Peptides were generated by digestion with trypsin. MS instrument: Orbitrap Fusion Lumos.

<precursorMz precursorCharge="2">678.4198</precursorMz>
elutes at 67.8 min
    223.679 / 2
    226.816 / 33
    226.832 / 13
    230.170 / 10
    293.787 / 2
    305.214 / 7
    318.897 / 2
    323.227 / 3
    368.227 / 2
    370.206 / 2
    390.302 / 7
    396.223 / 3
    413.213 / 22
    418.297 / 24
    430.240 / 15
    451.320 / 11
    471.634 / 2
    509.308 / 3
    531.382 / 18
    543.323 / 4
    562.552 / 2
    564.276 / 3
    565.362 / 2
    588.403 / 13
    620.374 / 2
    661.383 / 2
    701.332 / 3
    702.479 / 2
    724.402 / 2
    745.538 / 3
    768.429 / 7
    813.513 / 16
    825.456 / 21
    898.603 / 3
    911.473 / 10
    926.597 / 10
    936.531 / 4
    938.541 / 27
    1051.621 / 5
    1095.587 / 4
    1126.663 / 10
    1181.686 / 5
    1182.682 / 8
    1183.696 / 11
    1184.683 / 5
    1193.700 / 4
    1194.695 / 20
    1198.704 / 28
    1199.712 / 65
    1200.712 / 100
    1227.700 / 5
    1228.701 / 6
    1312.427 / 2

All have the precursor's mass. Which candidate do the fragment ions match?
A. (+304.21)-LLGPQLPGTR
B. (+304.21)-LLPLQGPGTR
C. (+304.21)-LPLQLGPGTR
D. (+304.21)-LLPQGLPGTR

The answer is A.

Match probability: 99%
Fragment annotation:
305.214: whole tag
390.302: a1
396.223: internal-LGPQ
413.213: y4-17
418.297: b1
430.240: y4
531.382: b2
543.323: y5
588.403: b3
768.429: y7
813.513: b5
825.456: y8
898.603: a6
926.597: b6
938.541: y9